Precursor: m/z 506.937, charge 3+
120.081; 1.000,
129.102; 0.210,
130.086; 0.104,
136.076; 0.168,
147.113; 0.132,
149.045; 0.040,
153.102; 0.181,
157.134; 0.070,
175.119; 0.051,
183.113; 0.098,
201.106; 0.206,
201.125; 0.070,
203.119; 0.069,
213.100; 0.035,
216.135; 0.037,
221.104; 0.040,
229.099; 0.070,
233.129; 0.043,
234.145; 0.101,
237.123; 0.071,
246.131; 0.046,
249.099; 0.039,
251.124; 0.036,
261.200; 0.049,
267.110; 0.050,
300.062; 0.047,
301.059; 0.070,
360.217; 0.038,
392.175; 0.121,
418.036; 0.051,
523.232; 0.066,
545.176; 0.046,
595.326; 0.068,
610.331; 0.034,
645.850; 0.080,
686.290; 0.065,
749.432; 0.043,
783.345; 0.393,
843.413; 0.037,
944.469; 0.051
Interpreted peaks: y1+ 147.113, y2+ 234.145, y10++ 595.326, y11++ 645.850, b8+ 944.469, y1-H2O+ 129.102, y1-NH3+ 130.086, y2-H2O+ 216.135, a2+ 201.125
Best match: EVTSLREELDISK
Match confidence: strong, 90%
Alternatives: -
Molecular formula: C64H111N17O25; Theoretical neutral mass: 1517.7937 Da; Backbone bonds with an ion: 5 of 12; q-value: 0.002; Protein: C1q domain-containing protein (LOC127369262, A0A8C4H1B5); Protein positions: 142-154; Order taken from the database: E1-V2, S4-E8, L9-I11

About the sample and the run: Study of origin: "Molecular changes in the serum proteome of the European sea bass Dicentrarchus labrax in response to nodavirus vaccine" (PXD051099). The sample material stems from Dicentrarchus labrax. The sample: material: blood serum. enzyme=trypsin. Spectrometer: Orbitrap Exploris 480.